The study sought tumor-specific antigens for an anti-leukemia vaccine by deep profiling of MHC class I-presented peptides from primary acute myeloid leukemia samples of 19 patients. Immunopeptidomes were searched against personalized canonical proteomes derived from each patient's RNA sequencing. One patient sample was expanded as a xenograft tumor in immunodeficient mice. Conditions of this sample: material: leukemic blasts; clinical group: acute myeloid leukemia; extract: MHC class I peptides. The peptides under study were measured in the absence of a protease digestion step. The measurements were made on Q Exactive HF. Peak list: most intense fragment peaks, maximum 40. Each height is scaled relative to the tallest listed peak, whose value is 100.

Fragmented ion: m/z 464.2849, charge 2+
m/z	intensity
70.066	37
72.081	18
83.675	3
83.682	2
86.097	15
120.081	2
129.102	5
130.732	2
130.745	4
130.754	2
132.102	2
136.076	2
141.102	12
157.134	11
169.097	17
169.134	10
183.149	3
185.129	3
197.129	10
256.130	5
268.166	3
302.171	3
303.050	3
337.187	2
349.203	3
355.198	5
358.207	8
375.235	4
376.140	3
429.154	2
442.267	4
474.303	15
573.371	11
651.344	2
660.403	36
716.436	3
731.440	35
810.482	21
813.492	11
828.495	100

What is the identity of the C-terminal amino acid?
The residue is leucine or isoleucine (L/I).

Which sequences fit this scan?
VPASVVSRI
Conf.: firm, 99%
Other candidates: none close

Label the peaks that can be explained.
y8 828.495; imm P 70.066; y6 660.403; y7 731.440; y8-H2O 810.482; imm V 72.081; internal PA 169.097; y4 474.303; imm L/I 86.097; internal PA-CO 141.102; y5 573.371; a2 169.134; b2 197.129; y3-NH3 358.207; internal PAS 256.130; b4 355.198; y3 375.235; b3 268.166; b4-H2O 337.187; y1 132.102

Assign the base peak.
The identity of the m/z 828.495 peak is y8: the last 8 residues (PASVVSRI), charge 1+.

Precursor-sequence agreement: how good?
The m/z calculates to 464.2847, so the error is +0.4 ppm.

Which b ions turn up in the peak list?
b2, b3 and b4.

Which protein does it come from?
Ankyrin repeat and KH domain-containing protein 1 (ANKHD1, Q8IWZ3), residues 1702 to 1710.